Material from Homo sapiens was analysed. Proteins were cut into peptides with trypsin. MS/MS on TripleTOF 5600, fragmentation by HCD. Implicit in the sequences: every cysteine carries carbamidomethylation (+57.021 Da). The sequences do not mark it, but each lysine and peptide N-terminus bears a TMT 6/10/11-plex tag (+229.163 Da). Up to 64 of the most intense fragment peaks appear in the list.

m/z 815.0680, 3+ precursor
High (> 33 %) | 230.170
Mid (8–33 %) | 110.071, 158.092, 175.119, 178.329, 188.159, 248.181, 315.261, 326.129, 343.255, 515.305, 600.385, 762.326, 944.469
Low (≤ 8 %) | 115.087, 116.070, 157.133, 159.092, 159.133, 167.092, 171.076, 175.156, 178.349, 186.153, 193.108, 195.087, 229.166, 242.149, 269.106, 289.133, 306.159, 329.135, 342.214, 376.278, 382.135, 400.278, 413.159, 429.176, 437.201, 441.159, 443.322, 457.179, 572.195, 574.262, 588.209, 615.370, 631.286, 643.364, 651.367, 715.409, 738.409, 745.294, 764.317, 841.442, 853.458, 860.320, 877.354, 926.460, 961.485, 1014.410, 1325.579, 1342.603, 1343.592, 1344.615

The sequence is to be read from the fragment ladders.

Neutral mass 2442.182 Da (precursor m/z 815.0680, 3+).

Stepping through the y ions from the C-terminus, beginning from water plus a proton (19.018):
y1 175.119: +156.101 = R
y2 306.159: +131.040 = M
y3 437.201: +131.042 = M
y4 574.262: +137.061 = H
y5 631.286: +57.024 = G
y6 762.326: +131.040 = M
y7 877.354: +115.028 = D
y8 1014.410: +137.056 = H
Spacing between the final y ion and MH+: 1428.78 = a gap, not read here

From the N-terminus, the b series, with one proton (1.007) as its origin:
b1 343.255: +342.248 = L/I with the terminal +229.16
b2 400.278: +57.023 = G
b3 515.305: +115.027 = D
b4 643.364: +128.059 = Q
b6 944.469: +301.105 = tentatively D + W, order unknown

Given the precursor mass, the b ion at 944.469 and the y ion at 1014.410 break bonds that are 485.32 apart: tentatively K(+229.16) + Q, order unknown

Together the steps give LGDQ[301.105][485.32]HDMGHMMR, with each open stretch written as its mass. L is written for L/I.

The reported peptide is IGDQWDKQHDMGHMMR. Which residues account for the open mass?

301.105 Da is WD, whose residues add up to 301.106.
485.32 Da is K[TMT6plex]Q, whose residues add up to 485.316.
Peptide mass: 2442.176 Da (calculated).

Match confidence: 99%
Interpreted peaks:
m/z 110.071: immonium H
m/z 158.092: y1-NH3
m/z 159.092: immonium W
m/z 167.092: internal GH-CO
m/z 175.119: y1
m/z 195.087: internal GH
m/z 230.170: intact tag
m/z 269.106: internal HM
m/z 289.133: y2-NH3
m/z 306.159: y2
m/z 315.261: a1
m/z 326.129: internal MGH
m/z 343.255: b1
m/z 400.278: b2
m/z 437.201: y3
m/z 441.159: internal HDMG
m/z 515.305: b3
m/z 574.262: y4
m/z 615.370: a4
m/z 631.286: y5
m/z 643.364: b4
m/z 651.367: b7++
m/z 715.409: b8++
m/z 738.409: internal DKQH
m/z 745.294: y6-NH3
m/z 762.326: y6
m/z 841.442: b10++
m/z 860.320: y7-NH3
m/z 877.354: y7
m/z 926.460: b6-H2O
m/z 944.469: b6
m/z 1014.410: y8